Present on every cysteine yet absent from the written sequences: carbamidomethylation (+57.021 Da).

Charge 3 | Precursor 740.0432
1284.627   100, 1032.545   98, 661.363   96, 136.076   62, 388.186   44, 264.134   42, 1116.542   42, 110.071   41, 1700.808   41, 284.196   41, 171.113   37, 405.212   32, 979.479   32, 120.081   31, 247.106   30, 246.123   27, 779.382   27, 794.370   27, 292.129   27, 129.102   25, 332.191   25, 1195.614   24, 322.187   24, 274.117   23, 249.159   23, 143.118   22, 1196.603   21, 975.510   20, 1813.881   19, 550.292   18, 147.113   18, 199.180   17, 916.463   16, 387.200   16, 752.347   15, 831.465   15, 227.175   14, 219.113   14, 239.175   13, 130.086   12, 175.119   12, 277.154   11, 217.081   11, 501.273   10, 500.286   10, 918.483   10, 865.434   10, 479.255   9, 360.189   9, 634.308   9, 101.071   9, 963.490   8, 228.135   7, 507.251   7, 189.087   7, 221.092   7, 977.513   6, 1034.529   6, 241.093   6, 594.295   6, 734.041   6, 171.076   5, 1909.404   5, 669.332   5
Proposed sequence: QYLLISTDPAHNLSDAFGQK
Estimated confidence: 99%
Mods: none | Molecular formula: C99H152N26O32 | Calculated mass: 2217.1066 Da | Intensity explained: 61% | Cleavages seen: 14 of 19 | From protein: Guanine nucleotide exchange factor (DASC09_038700, A0AAV5QQH0) | Residues: 55-74 | Measured neutral mass: 2217.108 Da | Stretches of unproven order: Q1-Y2, S6-D8, S14-D15, G18-Q19
Labelled peaks: a1 at 101.071; imm. H at 110.071; imm. F at 120.081; y1-H2O at 129.102; y1-NH3 at 130.086; imm. Y at 136.076; y1 at 147.113; int. ST-H2O at 171.076; int. ST at 189.087; int. LL-CO at 199.180; int. TD at 217.081; int. AF at 219.113; int. LL at 227.175; int. NL at 228.135; int. YL-CO at 249.159; a2 at 264.134; b2-H2O at 274.117; int. YL at 277.154; b2 at 292.129; y3 at 332.191; b3-H2O at 387.200; b3-NH3 at 388.186; b3 at 405.212; y4 at 479.255; b4-H2O at 500.286; b4-NH3 at 501.273; y5 at 550.292; y11(2+) at 594.295; y12-NH3(2+) at 634.308; p-H2O(3+) at 734.041; y7 at 752.347; y15(2+) at 794.370; y8 at 865.434; b8-H2O at 916.463; y9 at 979.479; y10 at 1116.542; y12 at 1284.627; y16 at 1700.808; y17 at 1813.881

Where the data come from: Proteolysis was carried out with trypsin. Instrument = Q Exactive. Fragment peaks have been charge-reduced to 1+ wherever their charge could be determined.